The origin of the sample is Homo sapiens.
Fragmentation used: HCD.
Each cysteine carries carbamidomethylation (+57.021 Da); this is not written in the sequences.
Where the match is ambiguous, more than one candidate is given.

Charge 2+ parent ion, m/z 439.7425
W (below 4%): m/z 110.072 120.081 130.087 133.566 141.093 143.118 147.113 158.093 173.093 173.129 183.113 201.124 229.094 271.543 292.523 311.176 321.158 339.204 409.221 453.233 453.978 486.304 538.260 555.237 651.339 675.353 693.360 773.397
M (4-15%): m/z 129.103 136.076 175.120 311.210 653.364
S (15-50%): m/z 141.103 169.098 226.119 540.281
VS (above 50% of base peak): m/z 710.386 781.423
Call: PAGLTTYR [99%]
Modifications: none
Formula: C39H63N11O12
Theoretical neutral mass: 877.4658 Da
Error: +5.3 ppm
Intensity explained: 86%
Bond coverage: 5 of 7
Species: Homo sapiens
Order taken from the database: T5-Y7
Fragment matches:
* 136.08 = imm. Y
* 141.10 = a2
* 158.09 = y1-NH3
* 169.10 = b2
* 175.12 = y1
* 226.12 = b3
* 311.21 = a4
* 321.16 = y2-NH3
* 339.20 = b4
* 540.28 = y4
* 653.36 = y5
* 693.36 = y6-NH3
* 710.39 = y6
* 781.42 = y7